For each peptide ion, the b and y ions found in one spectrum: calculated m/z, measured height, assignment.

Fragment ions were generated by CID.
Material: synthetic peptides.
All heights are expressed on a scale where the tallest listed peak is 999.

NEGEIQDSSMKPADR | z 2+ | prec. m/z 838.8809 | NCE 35
244.093,"17" b2;
290.146,"18" y2;
301.114,"15" b3;
361.183,"16" y3;
430.157,"122" b4;
446.221,"21" y8²⁺;
458.236,"999" y4;
543.241,"72" b5;
567.764,"36" y10²⁺;
586.331,"203" y5;
610.267,"18" b11²⁺;
624.306,"216" y11²⁺;
671.299,"57" b6;
688.827,"50" y12²⁺;
694.312,"17" b13²⁺;
717.338,"791" y13²⁺;
717.371,"791" y6;
751.825,"34" b14²⁺;
781.859,"221" y14²⁺;
786.326,"215" b7;
804.403,"173" y7;
873.358,"54" b8;
891.435,"446" y8;
960.391,"57" b9;
1006.462,"264" y9;
1091.431,"64" b10;
1134.521,"303" y10;
1219.526,"221" b11;
1247.605,"141" y11;
1316.579,"6" b12;
1376.647,"17" y12;
1387.616,"9" b13;
1433.669,"67" y13;
1502.643,"165" b14

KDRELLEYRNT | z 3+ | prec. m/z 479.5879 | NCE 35
195.608,"5" y3²⁺;
200.619,"6" b3²⁺;
234.108,"10" y2;
244.129,"30" b2;
265.140,"25" b4²⁺;
277.140,"36" y4²⁺;
321.682,"90" b5²⁺;
341.661,"29" y5²⁺;
390.210,"140" y3;
398.203,"46" y6²⁺;
400.230,"17" b3;
519.267,"6" y8²⁺;
524.277,"40" b8²⁺;
529.273,"38" b4;
553.273,"993" y4;
597.317,"223" y9²⁺;
602.328,"84" b9²⁺;
642.357,"125" b5;
654.831,"851" y10²⁺;
659.349,"220" b10²⁺;
682.315,"999" y5;
755.441,"54" b6;
795.400,"147" y6;
884.484,"15" b7;
908.484,"25" y7;
1037.526,"4" y8;
1047.547,"1" b8

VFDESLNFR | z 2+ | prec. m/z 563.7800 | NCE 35
175.119,"19" y1;
247.144,"287" b2;
275.161,"1" y4²⁺;
318.677,"1" y5²⁺;
322.187,"134" y2;
362.171,"144" b3;
383.198,"3" y6²⁺;
436.230,"265" y3;
440.712,"15" y7²⁺;
491.214,"134" b4;
514.246,"2" y8²⁺;
549.314,"188" y4;
578.246,"45" b5;
636.346,"372" y5;
691.330,"86" b6;
765.389,"249" y6;
805.373,"56" b7;
880.416,"999" y7;
952.441,"25" b8;
1027.484,"88" y8

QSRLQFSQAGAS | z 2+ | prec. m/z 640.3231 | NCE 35
216.098,"45" b2;
234.108,"16" y3;
305.146,"67" y4;
372.199,"29" b3;
424.225,"6" b7²⁺;
433.204,"52" y5;
485.283,"55" b4;
488.254,"58" b8²⁺;
520.236,"125" y6;
523.773,"260" b9²⁺;
532.778,"71" y10²⁺;
552.283,"347" b10²⁺;
576.294,"7" y11²⁺;
587.802,"999" b11²⁺;
613.342,"228" b5;
667.305,"96" y7;
760.410,"194" b6;
795.363,"31" y8;
847.442,"85" b7;
908.447,"22" y9;
975.501,"179" b8;
1046.538,"110" b9;
1064.548,"13" y10;
1103.559,"23" b10;
1151.580,"2" y11;
1174.596,"3" b11